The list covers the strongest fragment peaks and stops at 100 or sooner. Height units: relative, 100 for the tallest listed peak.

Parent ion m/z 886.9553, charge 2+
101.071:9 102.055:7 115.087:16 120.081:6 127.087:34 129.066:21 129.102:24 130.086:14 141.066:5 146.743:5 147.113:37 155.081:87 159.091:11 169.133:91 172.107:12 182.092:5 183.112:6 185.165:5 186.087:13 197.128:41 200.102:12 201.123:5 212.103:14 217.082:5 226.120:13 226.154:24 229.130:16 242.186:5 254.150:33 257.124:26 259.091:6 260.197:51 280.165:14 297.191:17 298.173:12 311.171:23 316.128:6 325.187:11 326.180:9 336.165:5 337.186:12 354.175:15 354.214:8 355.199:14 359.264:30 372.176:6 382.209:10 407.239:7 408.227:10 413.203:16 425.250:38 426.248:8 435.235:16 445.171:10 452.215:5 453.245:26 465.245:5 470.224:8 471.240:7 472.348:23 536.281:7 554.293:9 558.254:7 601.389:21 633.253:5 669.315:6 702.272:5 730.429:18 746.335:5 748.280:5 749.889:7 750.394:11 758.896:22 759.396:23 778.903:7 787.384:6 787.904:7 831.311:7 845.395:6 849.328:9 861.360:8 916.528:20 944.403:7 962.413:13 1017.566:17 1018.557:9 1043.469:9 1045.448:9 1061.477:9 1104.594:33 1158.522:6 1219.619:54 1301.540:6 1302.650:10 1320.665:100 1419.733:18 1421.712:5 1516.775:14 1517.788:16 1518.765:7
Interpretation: AGAGPVTDSTWEELVLK - firm, 99%
Modified residues: none; Chemical formula: C79H125N19O27; Cleavages seen: 14 of 16; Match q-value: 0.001; Protein: Thioredoxin domain-containing protein (D9Q98_004312, A0A9D4TS18); Location: 58-74; Neutral mass: 1771.896 Da; Peptide ends: one end was not made by the enzyme; Stretches of unproven order: A1-G2, T10-W11
Annotated peaks:
y(1) 147.113
y(2) 260.197
y(3) 359.264
y(4) 472.348
y(5) 601.389
y(6) 730.429
y(8) 1017.566
y(9) 1104.594
y(10) 1219.619
y(11) 1320.665
y(12) 1419.733
y(13) 1516.775
y(13)^2 758.896
b(2) 129.066
b(3) 200.102
b(4) 257.124
b(5) 354.175
b(6) 453.245
b(7) 554.293
b(8) 669.315
b(11) 1043.469
y(1)-H2O 129.102
y(1)-NH3 130.086
y(2)-H2O 242.186
y(11)-H2O 1302.650
y(13)-H2O^2 749.889
y(13)-NH3^2 750.394
y(14)-NH3^2 778.903
b(3)-H2O 182.092
b(5)-H2O 336.165
b(6)-H2O 435.235
b(7)-H2O 536.281
a(2) 101.071
a(3) 172.107
a(4) 229.130
a(5) 326.180
a(6) 425.250
internal GP-CO 127.087
internal GP 155.081
internal PV-CO 169.133
internal VT-H2O 183.112
internal GAG 186.087
internal PV 197.128
internal VT 201.123
internal TD 217.082
internal AGP 226.120
internal GPV 254.150
internal EE 259.091
internal PVT-H2O 280.165
internal PVT 298.173
internal WE 316.128
internal AGPV 325.187
internal GPVT 355.199
internal EEL 372.176
internal PVTD 413.203
internal WEE 445.171
internal WEEL 558.254
imm. E 102.055
imm. W 159.091
y(13)^2 M+1 759.396
y(13) M+1 1517.788

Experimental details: Sample from Chlorella vulgaris. The sample: material: whole cells; treatment: spark discharge; extract: pellet; time: directly processed. Proteolysis: trypsin. Spectra were acquired by HCD fragmentation; the instrument was Q Exactive.